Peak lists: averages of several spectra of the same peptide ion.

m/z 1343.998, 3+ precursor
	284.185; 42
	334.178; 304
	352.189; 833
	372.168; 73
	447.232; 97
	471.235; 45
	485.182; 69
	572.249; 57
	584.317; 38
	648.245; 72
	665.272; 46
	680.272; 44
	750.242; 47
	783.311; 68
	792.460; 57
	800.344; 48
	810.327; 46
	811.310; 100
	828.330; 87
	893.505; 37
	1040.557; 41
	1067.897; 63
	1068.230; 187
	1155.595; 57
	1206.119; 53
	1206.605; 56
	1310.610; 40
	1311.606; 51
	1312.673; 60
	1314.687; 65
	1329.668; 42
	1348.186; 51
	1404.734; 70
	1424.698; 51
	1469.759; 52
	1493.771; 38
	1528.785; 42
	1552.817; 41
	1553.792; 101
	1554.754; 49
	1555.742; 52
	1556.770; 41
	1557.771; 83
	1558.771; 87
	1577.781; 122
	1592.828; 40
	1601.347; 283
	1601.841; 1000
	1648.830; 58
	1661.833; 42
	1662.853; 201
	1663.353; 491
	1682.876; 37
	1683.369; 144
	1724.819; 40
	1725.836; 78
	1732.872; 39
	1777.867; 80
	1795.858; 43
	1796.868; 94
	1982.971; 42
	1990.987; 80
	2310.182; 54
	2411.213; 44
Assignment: MAGAGNYYPPTVLAN(deam)VTPEMTAFREEMFGPVAAITIAK
Confidence: 0.60
Fragment matches:
* 1312.673 = y24++
* 1348.186 = y25++ +A
* 1404.734 = y26++ +L
* 1601.841 = y30++
* 1683.369 = y31++ +Y
* 665.272 = b7+
* 828.330 = b8+ +Y
* 1592.828 = y30-H2O++
* 485.182 = b6-NH3+
* 648.245 = b7-NH3+
* 810.327 = b8-H2O+
* 811.310 = b8-NH3+
* 800.344 = a8+

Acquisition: Sample source (organism): Escherichia coli. Ion dissociation was performed by HCD.